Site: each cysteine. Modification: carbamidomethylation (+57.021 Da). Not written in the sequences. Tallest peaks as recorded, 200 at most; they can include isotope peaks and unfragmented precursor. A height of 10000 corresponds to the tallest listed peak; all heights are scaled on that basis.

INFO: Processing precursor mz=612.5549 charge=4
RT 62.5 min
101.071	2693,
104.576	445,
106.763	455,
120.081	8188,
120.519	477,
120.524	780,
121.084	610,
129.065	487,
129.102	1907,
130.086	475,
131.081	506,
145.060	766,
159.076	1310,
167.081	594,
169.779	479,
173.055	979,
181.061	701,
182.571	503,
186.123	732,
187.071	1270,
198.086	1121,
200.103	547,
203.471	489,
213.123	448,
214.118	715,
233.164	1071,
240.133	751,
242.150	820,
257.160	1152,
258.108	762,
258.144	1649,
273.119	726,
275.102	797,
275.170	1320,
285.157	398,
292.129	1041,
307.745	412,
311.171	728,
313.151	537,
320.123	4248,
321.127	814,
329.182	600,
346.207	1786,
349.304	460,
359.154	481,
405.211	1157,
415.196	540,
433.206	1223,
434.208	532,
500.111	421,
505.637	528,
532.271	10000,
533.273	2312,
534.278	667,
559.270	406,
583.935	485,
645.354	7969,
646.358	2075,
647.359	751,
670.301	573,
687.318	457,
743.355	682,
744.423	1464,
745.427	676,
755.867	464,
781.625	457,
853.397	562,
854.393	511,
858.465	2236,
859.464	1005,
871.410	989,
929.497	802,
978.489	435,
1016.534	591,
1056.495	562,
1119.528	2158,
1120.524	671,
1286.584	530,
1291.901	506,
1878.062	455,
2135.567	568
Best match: N(deam)GFIQSLKDDPSQSANVLGEAQK
Posterior probability: 98%
Monoisotopic mass: 2446.1976 Da; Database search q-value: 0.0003; Protein's organism: Staphylococcus aureus; Order not shown by the fragments: N1-G2, Q5-D10, P11-Q13, G19-E20, Q22-K23
Annotation: [(101.071, "immonium Q"), (120.081, "immonium F"), (121.084, "immonium F isotope"), (129.102, "y1-H2O"), (130.086, "y1-NH3"), (131.081, "int(SA-CO)"), (145.060, "a2"), (159.076, "int(SA)"), (173.055, "b2"), (186.123, "int(NV-CO)"), (187.071, "int(GE)"), (200.103, "int(AQ)"), (214.118, "int(NV)"), (242.150, "int(IQ)"), (257.160, "y2-H2O"), (258.108, "int(GEA)"), (258.144, "y2-NH3"), (273.119, "int(SAN)"), (275.170, "y2"), (285.157, "int(ANV)"), (292.129, "a3"), (313.151, "int(PSQ)"), (320.123, "b3"), (321.127, "b3 isotope"), (329.182, "y3-NH3"), (346.207, "y3"), (359.154, "int(KDD)"), (405.211, "a4"), (415.196, "b4-H2O"), (433.206, "b4"), (434.208, "b4 isotope"), (532.271, "y5"), (533.273, "y5 isotope"), (534.278, "y5 2nd isotope"), (645.354, "y6"), (646.358, "y6 isotope"), (647.359, "y6 2nd isotope"), (744.423, "y7"), (745.427, "y7 isotope"), (858.465, "y8"), (859.464, "y8 isotope"), (929.497, "y9"), (1016.534, "y10"), (1119.528, "b10"), (1120.524, "b10 isotope"), (1286.584, "b12-NH3")]

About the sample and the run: The sample derives from Mus musculus. Recorded for this sample: strain: Fh1-/- clone 1 cell line; material: cells; genotype: Fh1 knockout; time: 48 hours culture; extract: RIME immunoprecipitation, on-bead tryptic digest. Enzymatic digestion was performed using trypsin. Tandem mass spectra were obtained on Q Exactive HF by means of HCD fragmentation.